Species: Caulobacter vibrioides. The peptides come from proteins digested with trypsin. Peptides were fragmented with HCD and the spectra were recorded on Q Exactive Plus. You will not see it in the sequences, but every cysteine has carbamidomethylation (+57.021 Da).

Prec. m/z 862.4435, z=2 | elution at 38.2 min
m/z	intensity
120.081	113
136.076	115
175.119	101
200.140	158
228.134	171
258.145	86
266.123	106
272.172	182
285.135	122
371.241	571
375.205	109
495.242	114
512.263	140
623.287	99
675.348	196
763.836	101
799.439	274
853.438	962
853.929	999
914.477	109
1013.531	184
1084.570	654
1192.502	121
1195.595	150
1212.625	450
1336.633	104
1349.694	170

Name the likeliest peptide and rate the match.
{"QVFHQAVDELADVPR": "99%"}

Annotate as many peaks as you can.
immonium F: 120.081
y1: 175.119
a2: 200.140
b2: 228.134
int HQ: 266.123
y2: 272.172
int FH: 285.135
y3: 371.241
b3: 375.205
b4-NH3: 495.242
b4: 512.263
b5-NH3: 623.287
y12²⁺: 675.348
y7: 799.439
prec-H2O²⁺: 853.438
prec-NH3²⁺: 853.929
y9: 1013.531
y10: 1084.570
y11-NH3: 1195.595
y11: 1212.625
b12-NH3: 1336.633
y12: 1349.694